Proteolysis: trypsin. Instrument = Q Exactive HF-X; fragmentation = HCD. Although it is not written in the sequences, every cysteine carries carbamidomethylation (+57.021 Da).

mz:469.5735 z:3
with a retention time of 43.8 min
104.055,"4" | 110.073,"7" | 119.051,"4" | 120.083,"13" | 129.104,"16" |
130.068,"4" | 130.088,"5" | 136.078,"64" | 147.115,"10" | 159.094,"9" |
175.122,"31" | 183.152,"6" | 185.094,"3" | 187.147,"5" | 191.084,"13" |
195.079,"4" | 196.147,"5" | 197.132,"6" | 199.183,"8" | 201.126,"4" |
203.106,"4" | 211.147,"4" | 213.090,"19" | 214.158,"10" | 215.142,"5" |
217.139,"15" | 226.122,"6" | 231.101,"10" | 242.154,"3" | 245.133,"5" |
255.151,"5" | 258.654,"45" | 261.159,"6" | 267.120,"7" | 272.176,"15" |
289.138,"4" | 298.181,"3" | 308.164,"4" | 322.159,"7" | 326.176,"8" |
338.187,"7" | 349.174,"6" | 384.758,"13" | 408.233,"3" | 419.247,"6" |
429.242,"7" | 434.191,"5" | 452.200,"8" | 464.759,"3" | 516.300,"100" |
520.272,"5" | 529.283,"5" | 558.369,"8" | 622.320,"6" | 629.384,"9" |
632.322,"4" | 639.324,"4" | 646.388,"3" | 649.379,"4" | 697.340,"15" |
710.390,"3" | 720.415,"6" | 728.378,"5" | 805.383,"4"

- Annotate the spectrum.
  imm(Y) at 136.078, y1-H2O at 129.104, imm(F) at 120.083, y1 at 147.115, imm(W) at 159.094, y7(2+) at 429.242, a2 at 322.159, imm(H) at 110.073, y6 at 720.415, y2 at 261.159, y10(2+) at 622.320, y1-NH3 at 130.088, y9-H2O(2+) at 520.272, y9(2+) at 529.283, y5 at 649.379, y3 at 408.233, y8(2+) at 464.759

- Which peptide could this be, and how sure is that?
  YWEAHALQFNK [0.99]